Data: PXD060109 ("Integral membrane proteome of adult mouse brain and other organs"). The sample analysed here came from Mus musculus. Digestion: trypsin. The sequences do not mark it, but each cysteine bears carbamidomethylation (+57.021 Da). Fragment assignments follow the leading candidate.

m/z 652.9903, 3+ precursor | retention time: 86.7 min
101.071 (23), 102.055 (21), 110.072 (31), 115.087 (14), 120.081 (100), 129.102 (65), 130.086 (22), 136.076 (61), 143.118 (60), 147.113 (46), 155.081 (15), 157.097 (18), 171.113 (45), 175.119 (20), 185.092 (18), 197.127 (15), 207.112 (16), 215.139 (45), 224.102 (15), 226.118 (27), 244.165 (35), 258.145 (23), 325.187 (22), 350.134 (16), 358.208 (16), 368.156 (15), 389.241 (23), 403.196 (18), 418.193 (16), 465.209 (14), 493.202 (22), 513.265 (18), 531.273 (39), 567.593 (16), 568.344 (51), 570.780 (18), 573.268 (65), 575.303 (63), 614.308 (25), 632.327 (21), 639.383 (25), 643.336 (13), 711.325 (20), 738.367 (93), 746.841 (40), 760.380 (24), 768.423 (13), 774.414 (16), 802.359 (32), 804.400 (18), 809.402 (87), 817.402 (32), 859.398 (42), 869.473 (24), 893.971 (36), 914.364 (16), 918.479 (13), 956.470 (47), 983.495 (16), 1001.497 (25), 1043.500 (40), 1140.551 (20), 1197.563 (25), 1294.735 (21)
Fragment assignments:
  147.113 y1+
  389.241 y3+
  575.303 y5+
  738.367 y6+
  809.402 y7+
  956.470 y8+
  1043.500 y9+
  1140.551 y10+
  570.780 y10++
  1197.563 y11+
  418.193 b4+
  531.273 b5+
  632.327 b6+
  760.380 b7+
  817.402 b8+
  1001.497 b10+
  129.102 y1-H2O+
  130.086 y1-NH3+
  258.145 y2-H2O+
  226.118 b2-H2O+
  513.265 b5-H2O+
  614.308 b6-H2O+
  711.325 b14-H2O++
  155.081 int GP
  157.097 int PS-CO
  185.092 int PS
  197.127 int IT-H2O
  215.139 int IT
  350.134 int YGE
  403.196 int PSFA
  101.071 imm. Q
  102.055 imm. E
  120.081 imm. F
  136.076 imm. Y
Interpretation: KDSSITQGPSFAYGELEK - very high
Modifications: none | Chemical formula: C86H133N21O31 | Calculated mass: 1955.9476 Da | Precursor mass error: +0.7 ppm | Matched intensity: 60% | Cleavages seen: 12 of 17 | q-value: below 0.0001 | Species: Mus musculus | Neutral mass: 1955.949 Da
Likely co-fragmented peptide: VAPEEHPTLLTEAPLNPK (3+, m/z 652.69): b2+ 171.113, y2+ 244.165, y3+ 358.208, y5+ 568.344, y6+ 639.383, y7+ 768.423, y8+ 869.473